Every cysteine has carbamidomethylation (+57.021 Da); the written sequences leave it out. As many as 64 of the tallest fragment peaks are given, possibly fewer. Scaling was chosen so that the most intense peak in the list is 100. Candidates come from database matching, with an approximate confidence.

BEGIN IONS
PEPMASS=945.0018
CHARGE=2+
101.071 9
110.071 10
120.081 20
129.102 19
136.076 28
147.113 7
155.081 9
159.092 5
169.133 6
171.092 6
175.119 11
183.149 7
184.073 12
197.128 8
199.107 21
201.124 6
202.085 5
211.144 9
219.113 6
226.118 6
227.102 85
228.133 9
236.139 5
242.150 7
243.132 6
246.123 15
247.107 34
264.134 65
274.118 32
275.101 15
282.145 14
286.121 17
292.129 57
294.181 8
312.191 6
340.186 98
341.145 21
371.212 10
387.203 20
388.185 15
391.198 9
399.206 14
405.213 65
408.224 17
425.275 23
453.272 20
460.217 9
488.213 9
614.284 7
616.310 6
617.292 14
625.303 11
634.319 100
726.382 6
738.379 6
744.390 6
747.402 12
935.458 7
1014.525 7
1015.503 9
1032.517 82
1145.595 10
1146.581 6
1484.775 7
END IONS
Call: QYLPELIPGMLPENFK
Probability: 99%
Elemental formula: C89H137N19O24S; Precursor error: +4.5 ppm; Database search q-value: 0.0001; Source protein: Nucleolar protein 58 (nop-58, Q8X066); Protein positions: 124-139; Organism: Neurospora crassa; Order not fixed by the main ion series: Q1-Y2, P4-L6, G9-M10, P12-E13
Peak annotations: 101.07 = a(1), 120.08 = F immonium, 129.10 = y(1)-H2O, 136.08 = Y immonium, 147.11 = y(1), 155.08 = PG internal, 183.15 = LP-CO internal, 199.11 = PE-CO internal, 211.14 = LP internal, 227.10 = PE internal, 243.13 = EL internal, 264.13 = a(2), 274.12 = b(2)-H2O, 275.10 = b(2)-NH3, 286.12 = PGM internal, 292.13 = b(2), 294.18 = y(2), 340.19 = LPE internal, 341.15 = PEN internal, 387.20 = b(3)-H2O, 388.19 = b(3)-NH3, 391.20 = y(3)-NH3, 399.21 = IPGM internal, 405.21 = b(3), 408.22 = y(3), 453.27 = LPEL internal, 488.21 = PENF internal, 614.28 = b(5)-NH3, 616.31 = y(5)-H2O, 617.29 = y(5)-NH3, 625.30 = PGMLPE internal, 634.32 = y(5), 726.38 = b(6)-H2O, 744.39 = b(6), 747.40 = y(6), 935.46 = y(8), 1032.52 = y(9), 1145.60 = y(10), 1484.78 = y(13)

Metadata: Taxonomy: Neurospora crassa. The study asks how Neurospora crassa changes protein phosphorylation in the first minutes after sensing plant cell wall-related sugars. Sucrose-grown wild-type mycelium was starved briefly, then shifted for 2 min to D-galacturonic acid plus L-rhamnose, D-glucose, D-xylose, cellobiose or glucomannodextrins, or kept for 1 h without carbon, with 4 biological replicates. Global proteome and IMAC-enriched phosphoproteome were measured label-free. The sample: strain: FGSC 2489; genotype: wild type; medium: Vogel's salts, pre-grown on 2% sucrose; treatment: glucomannodextrins; dose: 2 mM; time: 2 minute. The protease used was trypsin. Data were collected on Q Exactive.